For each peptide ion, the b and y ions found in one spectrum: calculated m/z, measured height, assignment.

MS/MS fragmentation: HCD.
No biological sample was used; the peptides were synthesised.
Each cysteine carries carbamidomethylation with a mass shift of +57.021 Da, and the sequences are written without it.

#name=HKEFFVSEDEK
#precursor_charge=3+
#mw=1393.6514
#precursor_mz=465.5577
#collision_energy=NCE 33
m/z	norm. int.	ion
147.1128	0.122	y1
198.1055	0.003	b3++
266.1612	0.093	b2
271.6397	0.030	b4++
276.1554	0.332	y2
304.1321	0.021	y5++
345.1739	0.113	b5++
353.6663	0.004	y6++
391.1823	0.213	y3
394.7081	0.023	b6++
395.2037	0.077	b3
438.2242	0.018	b7++
520.2249	0.119	y4
542.2722	0.096	b4
560.2589	0.016	b9++
607.2570	1.000	y5
629.3035	0.015	y10++
689.3406	0.193	b5
706.3254	0.332	y6
788.4090	0.046	b6
853.3938	0.028	y7
875.4410	0.005	b7

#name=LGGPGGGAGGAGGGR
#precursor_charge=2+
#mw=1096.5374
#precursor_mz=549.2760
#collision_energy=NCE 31
m/z	norm. int.	ion
171.1128	0.034	b2
175.1190	0.010	y1
228.1343	0.039	b3
232.1404	0.009	y2
289.1619	0.018	y3
325.1870	0.012	b4
346.1833	0.063	y4
358.6754	0.003	y10++
382.2085	0.017	b5
387.1861	0.005	y11++
417.2205	0.032	y5
435.7125	1.000	y12++
439.2299	0.031	b6
464.2232	0.491	y13++
474.2419	0.083	y6
492.7339	0.126	y14++
496.2514	0.016	b7
531.2634	0.339	y7
567.2885	0.016	b8
602.3005	0.165	y8
624.3100	0.005	b9
659.3220	0.288	y9
681.3315	0.003	b10
716.3434	0.296	y10
752.3686	0.004	b11
773.3649	0.351	y11
870.4177	0.060	y12
927.4391	0.037	y13
984.4606	0.072	y14

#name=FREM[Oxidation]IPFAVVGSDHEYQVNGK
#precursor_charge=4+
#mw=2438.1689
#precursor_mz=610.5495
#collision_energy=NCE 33
m/z	norm. int.	ion
147.1128	0.294	y1
204.1343	0.340	y2
273.1557	0.041	y5++
290.6310	0.254	b4++
318.1772	0.485	y3
347.1731	0.072	b5++
395.6995	0.326	b6++
417.2456	0.120	y4
433.2194	0.185	b3
469.2336	0.078	b7++
487.7382	0.192	y8++
504.7522	0.107	b8++
554.2864	0.076	b9++
580.2548	0.788	b4
582.9531	0.169	y16+++
588.7676	0.125	y10++
617.2784	0.796	y11++
666.8126	1.000	y12++
693.3389	0.974	b5
708.3675	0.234	y6
716.3468	0.478	y13++
751.8654	0.610	y14++
825.3995	0.287	y15++
837.4101	0.151	y7
873.9259	0.196	y16++
937.4600	0.188	b7
974.4690	0.086	y8
1008.4971	0.312	b8
1107.5656	0.091	b9
1176.5280	0.060	y10
1233.5494	0.185	y11
1332.6179	0.108	y12

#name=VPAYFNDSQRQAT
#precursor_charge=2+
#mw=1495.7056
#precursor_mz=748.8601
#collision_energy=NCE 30
m/z	norm. int.	ion
120.0655	0.021	y1
191.1026	0.020	y2
197.1284	0.288	b2
268.1656	0.290	b3
319.1612	0.020	y3
431.2289	0.149	b4
475.2623	0.092	y4
533.7493	0.012	y9++
578.2973	0.052	b5
589.7831	0.026	b10++
603.3209	0.049	y5
615.2809	0.036	y10++
650.7994	0.011	y11++
653.8124	0.119	b11++
689.3309	0.199	b12++
690.3529	0.299	y6
692.3402	0.027	b6
699.3259	1.000	y12++
805.3799	0.151	y7
807.3672	0.047	b7
894.3992	0.006	b8
919.4228	0.415	y8
1022.4578	0.011	b9
1066.4912	0.543	y9
1178.5588	0.019	b10
1229.5546	0.335	y10
1300.5917	0.344	y11
1397.6444	0.079	y12

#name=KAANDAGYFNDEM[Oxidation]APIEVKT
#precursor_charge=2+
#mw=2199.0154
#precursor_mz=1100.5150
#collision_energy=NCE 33
m/z	norm. int.	ion
200.1394	0.100	b2
248.1605	1.000	y2
271.1765	0.197	b3
347.2289	0.374	y3
385.2194	0.124	b4
476.2715	0.287	y4
500.2463	0.485	b5
571.2834	0.273	b6
584.2569	0.081	b11++
589.3555	0.040	y5
628.3049	0.150	b7
648.7782	0.127	b12++
686.4083	0.687	y6
722.2959	0.144	b13++
757.4454	0.175	y7
757.8145	0.073	b14++
791.3682	0.328	b8
806.3408	0.027	b15++
862.8829	0.014	b16++
904.4808	0.050	y8
938.4366	0.169	b9
1033.5234	0.080	y9
1036.4675	0.015	y19++
1052.4796	0.106	b10
1148.5504	0.035	y10
1167.5065	0.147	b11
1262.5933	0.065	y11
1296.5491	0.081	b12
1409.6617	0.049	y12
1443.5845	0.031	b13
1514.6216	0.024	b14

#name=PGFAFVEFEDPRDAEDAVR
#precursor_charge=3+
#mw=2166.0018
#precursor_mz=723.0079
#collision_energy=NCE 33
m/z	norm. int.	ion
155.0815	0.102	b2
175.1190	0.050	y1
274.1874	0.003	y2
302.1499	0.109	b3
345.2245	0.070	y3
373.1870	0.073	b4
460.2514	0.016	y4
466.2332	0.004	y8++
514.7596	1.000	y9++
520.2554	0.057	b5
572.2731	0.007	y10++
619.3239	0.037	b6
636.7944	0.005	y11++
660.3311	0.018	y6
710.3286	0.030	y12++
748.3665	0.014	b7
774.8499	0.048	y13++
775.3581	0.049	y7
824.3841	0.073	y14++
895.4349	0.003	b8
897.9183	0.077	y15++
933.4368	0.062	y16++
1006.9711	0.025	y17++
1024.4774	0.004	b9
1028.5120	0.023	y9
1035.4818	0.049	y18++
1139.5044	0.029	b10

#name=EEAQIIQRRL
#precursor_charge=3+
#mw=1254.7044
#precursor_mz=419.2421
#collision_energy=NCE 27
m/z	norm. int.	ion
132.1019	0.015	y1
259.0925	0.016	b2
286.6850	0.083	y4++
288.2030	0.007	y2
343.2270	0.315	y5++
399.7690	0.533	y6++
463.7983	0.476	y7++
499.3169	1.000	y8++
563.8382	0.130	y9++
572.3627	0.006	y4

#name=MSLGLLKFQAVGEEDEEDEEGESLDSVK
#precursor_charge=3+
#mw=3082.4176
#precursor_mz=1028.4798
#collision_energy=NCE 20
m/z	norm. int.	ion
147.1128	0.318	y1
246.1812	0.124	y2
448.2402	0.309	y4
545.3099	0.410	b10++
594.8441	0.210	b11++
615.3535	0.198	b6
648.3563	0.413	y6
777.3989	0.225	y7
834.4203	1.000	y8
874.4322	0.194	b16++
938.9535	0.209	b17++
948.3793	0.203	y17++
963.4630	0.759	y9
1018.5754	0.236	b9
1060.9883	0.199	b19++
1089.6125	0.370	b10
1125.5095	0.138	b20++
1188.6809	0.699	b11
1207.5325	0.611	y11
1218.5416	0.163	b22++
1235.0430	0.172	y22++
1291.5851	0.130	y23++
1336.5751	0.205	y12
1374.7450	0.213	b13
1376.6378	0.260	y25++
1465.6177	0.186	y13
1580.6447	0.204	y14

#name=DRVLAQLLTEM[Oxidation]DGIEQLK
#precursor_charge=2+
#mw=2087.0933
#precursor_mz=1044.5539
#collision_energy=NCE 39
m/z	norm. int.	ion
147.1128	1.000	y1
260.1969	0.877	y2
272.1353	0.248	b2
388.2554	0.337	y3
484.2878	0.333	b4
517.2980	0.403	y4
555.3250	0.334	b5
683.3835	0.748	b6
687.4036	0.272	y6
796.4676	0.870	b7
802.4305	0.122	y7
909.5516	0.988	b8
1010.5993	0.410	b9
1139.6418	0.475	b10

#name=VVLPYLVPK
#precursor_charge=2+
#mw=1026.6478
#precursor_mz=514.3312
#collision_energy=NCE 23
m/z	norm. int.	ion
147.1128	0.004	y1
199.1441	0.787	b2
244.1656	0.080	y2
310.1943	0.004	y5++
312.2282	0.219	b3
343.2340	0.016	y3
358.7207	0.161	y6++
409.2809	0.003	b4
415.2627	0.574	y7++
456.3181	0.010	y4
464.7969	0.004	y8++
572.3442	0.004	b5
619.3813	0.029	y5
685.4283	0.015	b6
716.4341	1.000	y6
784.4968	0.023	b7
829.5182	0.788	y7
928.5866	0.064	y8

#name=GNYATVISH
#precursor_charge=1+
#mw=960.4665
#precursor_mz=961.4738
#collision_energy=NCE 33
m/z	norm. int.	ion
156.0768	0.852	y1
243.1088	1.000	y2
335.1350	0.568	b3
356.1928	0.816	y3
406.1721	0.150	b4
455.2613	0.304	y4
507.2198	0.330	b5
556.3090	0.227	y5
606.2882	0.316	b6
627.3461	0.149	y6

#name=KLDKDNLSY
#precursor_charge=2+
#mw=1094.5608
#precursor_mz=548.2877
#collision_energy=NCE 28
m/z	norm. int.	ion
182.0812	0.774	y1
242.1863	0.105	b2
269.1132	1.000	y2
357.2133	0.184	b3
357.6927	0.027	b6++
370.1847	0.020	y6++
382.1973	0.037	y3
414.2347	0.178	b7++
457.7507	0.678	b8++
485.3082	0.069	b4
496.2402	0.017	y4
600.3351	0.048	b5
611.2672	0.009	y5
714.3781	0.102	b6
739.3621	0.094	y6
827.4622	0.576	b7
854.3890	0.396	y7
967.4731	0.422	y8

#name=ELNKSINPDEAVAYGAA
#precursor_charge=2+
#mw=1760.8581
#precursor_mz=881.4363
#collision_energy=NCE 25
m/z	norm. int.	ion
161.0921	0.225	y2
218.1135	0.271	y3
357.1768	0.056	b3
381.1768	0.683	y4
452.2140	0.375	y5
485.2718	0.071	b4
506.2589	0.044	b9++
551.2824	0.094	y6
570.7802	0.335	b10++
572.3038	0.063	b5
606.2988	1.000	b11++
622.3195	0.049	y7
655.8329	0.583	b12++
685.3879	0.194	b6
691.3515	0.505	b13++
751.3621	0.013	y8
772.8832	0.098	b14++
799.4308	0.498	b7
801.3939	0.172	b15++
836.9125	0.066	b16++
896.4836	0.011	b8
963.4418	0.217	y10
1011.5106	0.053	b9
1077.4847	0.036	y11
1140.5531	0.092	b10
1211.5902	0.225	b11
1310.6587	0.260	b12
1381.6958	0.328	b13
1405.6958	0.008	y14
1544.7592	0.039	b14
1601.7805	0.011	b15